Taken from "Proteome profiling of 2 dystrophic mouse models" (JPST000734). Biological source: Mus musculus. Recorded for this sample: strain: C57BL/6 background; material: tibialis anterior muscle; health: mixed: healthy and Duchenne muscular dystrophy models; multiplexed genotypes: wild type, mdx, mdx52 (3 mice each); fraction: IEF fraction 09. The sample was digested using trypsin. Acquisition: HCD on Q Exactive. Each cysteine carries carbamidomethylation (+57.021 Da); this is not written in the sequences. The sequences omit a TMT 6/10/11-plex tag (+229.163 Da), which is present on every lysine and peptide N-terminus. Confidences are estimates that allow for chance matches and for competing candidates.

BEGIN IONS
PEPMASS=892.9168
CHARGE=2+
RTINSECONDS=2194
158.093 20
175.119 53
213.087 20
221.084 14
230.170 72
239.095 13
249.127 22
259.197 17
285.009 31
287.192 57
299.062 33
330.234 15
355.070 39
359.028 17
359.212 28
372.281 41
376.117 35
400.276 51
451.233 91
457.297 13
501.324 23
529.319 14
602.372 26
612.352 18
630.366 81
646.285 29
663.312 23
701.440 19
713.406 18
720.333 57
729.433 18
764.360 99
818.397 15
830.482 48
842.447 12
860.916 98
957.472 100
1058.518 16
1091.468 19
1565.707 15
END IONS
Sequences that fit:
1. GLTEM(ox)EDTPDM(diox)LR (confidence 85%)
PTMs: oxidation on M5 and dioxidation on M11; Elemental formula: C69[13C]4H122N17[15N]O29S2; Precursor mass error: +1.1 ppm; Intensity explained: 71%; Cleavages seen: 8 of 12; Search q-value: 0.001; Measured neutral mass: 1783.819 Da
Labelled peaks:
y_1	175.12
y_3	451.23
y_5	663.31
y_6	764.36
b_1	287.19
b_2	400.28
b_3	501.32
b_4	630.37
y_1-NH3	158.09
y_5-NH3	646.29
y_9-CH4SO	1091.47
b_4-H2O	612.35
b_5-CH4SO	713.41
b_6-CH4SO	842.45
b_7-CH4SO	957.47
b_8-CH4SO	1058.52
a_1	259.20
a_2	372.28
a_4	602.37
p-CH4SO 2+	860.92
int(PD)	213.09
int(PDM(diox))	376.12
cleaved tag	230.17